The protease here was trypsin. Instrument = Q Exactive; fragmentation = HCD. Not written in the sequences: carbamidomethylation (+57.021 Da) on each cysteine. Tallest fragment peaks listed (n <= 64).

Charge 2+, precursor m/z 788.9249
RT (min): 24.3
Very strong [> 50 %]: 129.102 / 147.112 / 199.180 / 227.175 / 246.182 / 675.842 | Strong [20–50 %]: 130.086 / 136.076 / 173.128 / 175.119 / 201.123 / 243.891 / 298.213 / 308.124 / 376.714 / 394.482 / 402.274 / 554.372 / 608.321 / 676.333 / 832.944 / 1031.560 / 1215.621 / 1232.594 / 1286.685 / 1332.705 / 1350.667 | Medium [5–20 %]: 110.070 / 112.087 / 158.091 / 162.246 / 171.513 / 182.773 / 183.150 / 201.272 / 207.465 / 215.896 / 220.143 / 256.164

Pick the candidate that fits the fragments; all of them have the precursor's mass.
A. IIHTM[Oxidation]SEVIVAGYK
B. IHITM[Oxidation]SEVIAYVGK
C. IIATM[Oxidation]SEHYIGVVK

Option C.

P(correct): 99%
Peaks accounted for:
* 147.112 = y1
* 246.182 = y2
* 402.274 = y4
* 1031.560 = y9
* 1350.667 = y12
* 675.842 = y12(2+)
* 227.175 = b2
* 298.213 = b3
* 1232.594 = b11
* 129.102 = y1-H2O
* 130.086 = y1-NH3
* 1286.685 = y12-CH4SO
* 199.180 = a2
* 110.070 = imm(H)
* 136.076 = imm(Y)